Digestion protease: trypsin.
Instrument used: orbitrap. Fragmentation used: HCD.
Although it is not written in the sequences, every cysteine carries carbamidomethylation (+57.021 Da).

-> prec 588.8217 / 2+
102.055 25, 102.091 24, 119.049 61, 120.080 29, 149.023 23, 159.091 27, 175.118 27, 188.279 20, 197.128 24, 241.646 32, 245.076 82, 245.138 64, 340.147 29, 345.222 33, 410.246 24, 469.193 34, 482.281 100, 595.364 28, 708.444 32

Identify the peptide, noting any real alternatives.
{"(-17.03)-QLDELLHAVR": "99%"}

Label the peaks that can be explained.
482.28: y4 | 245.08: DE internal | 469.19: b4 | 345.22: y3 | 708.44: y6 | 340.15: b3 | 595.36: y5 | 175.12: y1 | 102.06: imm(E) | 197.13: a2 | 410.25: y7-H2O^2